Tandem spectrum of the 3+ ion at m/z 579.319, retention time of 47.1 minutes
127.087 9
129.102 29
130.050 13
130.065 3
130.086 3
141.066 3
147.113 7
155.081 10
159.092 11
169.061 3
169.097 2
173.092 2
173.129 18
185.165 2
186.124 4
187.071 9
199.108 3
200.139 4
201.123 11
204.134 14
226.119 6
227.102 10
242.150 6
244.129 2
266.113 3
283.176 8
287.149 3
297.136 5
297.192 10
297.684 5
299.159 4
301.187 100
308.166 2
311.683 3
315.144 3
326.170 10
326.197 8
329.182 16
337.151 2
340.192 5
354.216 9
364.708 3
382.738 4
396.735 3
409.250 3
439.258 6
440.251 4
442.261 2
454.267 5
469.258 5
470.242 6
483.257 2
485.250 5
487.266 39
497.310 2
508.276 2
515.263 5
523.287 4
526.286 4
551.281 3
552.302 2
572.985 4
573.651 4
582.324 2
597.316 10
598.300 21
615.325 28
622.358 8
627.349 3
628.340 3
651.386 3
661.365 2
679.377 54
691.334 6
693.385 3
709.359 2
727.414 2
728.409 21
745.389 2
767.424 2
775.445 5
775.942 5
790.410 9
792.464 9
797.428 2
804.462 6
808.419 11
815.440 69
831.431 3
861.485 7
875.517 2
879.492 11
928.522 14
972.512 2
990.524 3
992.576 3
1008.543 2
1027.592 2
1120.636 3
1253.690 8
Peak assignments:
147.113 → y1 +K
204.134 → y2 +G
301.187 → y3 +P
487.266 → y4 +W
615.325 → y5 +Q
308.166 → y5++
728.409 → y6 +I
364.708 → y6++
815.440 → y7 +S
928.522 → y8 +L
1027.592 → y9 +V
1253.690 → y11 +PE
627.349 → y11++
775.445 → y14++ +PAK
187.071 → b2 +Q[Deamidated]G
483.257 → b5 +PAK
808.419 → b8 +PEV
1008.543 → b10 +LS
129.102 → y1-H2O
130.086 → y1-NH3
186.124 → y2-H2O
283.176 → y3-H2O
469.258 → y4-H2O
470.242 → y4-NH3
598.300 → y5-NH3
797.428 → y7-H2O
169.061 → b2-H2O
266.113 → b3-H2O
337.151 → b4-H2O
790.410 → b8-H2O
990.524 → b10-H2O
127.087 → int(GP-CO)
155.081 → int(GP)
169.097 → int(PA)
173.129 → int(LS-CO)
199.108 → int(PE-CO)
200.139 → int(AK)
201.123 → int(LS)
226.119 → int(GPA)
227.102 → int(PE)
242.150 → int(IQ)
287.149 → int(QW-CO)
297.192 → int(PAK)
315.144 → int(QW)
326.170 → int(PEV)
329.182 → int(SIQ)
354.216 → int(GPAK)
439.258 → int(PEVL)
454.267 → int(KPEV)
515.263 → int(SIQW)
523.287 → int(PAKPE)
526.286 → int(PEVLS)
622.358 → int(PAKPEV)
159.092 → immonium W
775.942 → y14++ iso1
ID: Q[Deamidated]GPAKPEVLSIQWPGK (confidence 99%)
PTMs: deamidation on Q1; Calculated monoisotopic mass: 1734.9305 Da; Explained intensity: 72%; Backbone bonds with an ion: 11 of 15; Protein's organism: Homo sapiens; Residues the ladder does not order: Q1-G2, P3-K5, P6-E7

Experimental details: Species: Homo sapiens. Cleaved with trypsin. The technique used to fragment the peptides was HCD.